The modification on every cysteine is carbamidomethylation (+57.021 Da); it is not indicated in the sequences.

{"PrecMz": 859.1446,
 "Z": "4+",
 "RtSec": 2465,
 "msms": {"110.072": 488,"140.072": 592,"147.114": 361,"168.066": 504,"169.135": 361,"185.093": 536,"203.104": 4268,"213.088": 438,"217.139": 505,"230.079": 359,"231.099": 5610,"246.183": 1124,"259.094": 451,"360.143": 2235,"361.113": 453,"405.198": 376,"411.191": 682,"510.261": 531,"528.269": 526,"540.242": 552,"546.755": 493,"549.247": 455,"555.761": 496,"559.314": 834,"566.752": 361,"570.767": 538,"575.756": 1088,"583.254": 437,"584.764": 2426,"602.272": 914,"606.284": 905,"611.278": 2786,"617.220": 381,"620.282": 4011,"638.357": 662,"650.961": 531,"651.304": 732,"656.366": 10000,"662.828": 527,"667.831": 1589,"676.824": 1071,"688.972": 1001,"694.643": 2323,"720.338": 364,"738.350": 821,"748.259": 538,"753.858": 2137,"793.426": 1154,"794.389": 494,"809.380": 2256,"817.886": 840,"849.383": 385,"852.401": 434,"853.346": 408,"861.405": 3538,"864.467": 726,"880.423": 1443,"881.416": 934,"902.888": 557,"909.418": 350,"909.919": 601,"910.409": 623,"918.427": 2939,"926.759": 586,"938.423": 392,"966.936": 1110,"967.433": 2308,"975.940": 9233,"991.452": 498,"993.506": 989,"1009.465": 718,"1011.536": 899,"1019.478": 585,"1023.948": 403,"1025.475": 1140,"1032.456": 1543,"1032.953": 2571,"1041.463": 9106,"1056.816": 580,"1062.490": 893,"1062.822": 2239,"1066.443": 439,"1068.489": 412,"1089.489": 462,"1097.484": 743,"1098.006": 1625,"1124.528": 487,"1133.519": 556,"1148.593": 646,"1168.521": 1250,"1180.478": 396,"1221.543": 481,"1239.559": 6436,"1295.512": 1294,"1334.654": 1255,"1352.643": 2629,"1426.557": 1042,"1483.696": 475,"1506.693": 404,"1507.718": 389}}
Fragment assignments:
147.114 → y1
246.183 → y2
559.314 → y5
656.366 → y6
793.426 → y7
864.467 → y8
1011.536 → y9
1148.593 → y10
1334.654 → y12
667.831 → y12++
753.858 → y14++
817.886 → y15++
861.405 → y16++
918.427 → y17++
975.940 → y18++
650.961 → y18+++
1041.463 → y19++
694.643 → y19+++
1098.006 → y20++
1133.519 → y21++
1025.475 → y29+++
1068.489 → y30+++
231.099 → b2
360.143 → b3
1097.484 → b10
549.247 → b10++
1168.521 → b11
584.764 → b11++
1239.559 → b12
620.282 → b12++
1352.643 → b13
676.824 → b13++
1483.696 → b14
638.357 → y6-H2O
809.380 → y15-NH3++
852.401 → y16-H2O++
909.418 → y17-H2O++
909.919 → y17-NH3++
966.936 → y18-H2O++
967.433 → y18-NH3++
1032.456 → y19-H2O++
1032.953 → y19-NH3++
1089.489 → y20-NH3++
213.088 → b2-H2O
540.242 → b10-H2O++
575.756 → b11-H2O++
1221.543 → b12-H2O
611.278 → b12-H2O++
203.104 → a2
185.093 → internal PS
230.079 → internal N[Deamidated]N
259.094 → internal EE
411.191 → internal PPSE
510.261 → internal PPSEV
110.072 → imm. H
Peptide: TEEPTVHSSEAAIMN[Deamidated]NSQGDGEHFAHPPSEVK [medium, 80%] or TEEPTVHSSEAAIMNN[Deamidated]SQGDGEHFAHPPSEVK [very low, 20%]

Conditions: Organism: Homo sapiens. The enzyme used for digestion was trypsin. The data were collected using HCD fragmentation.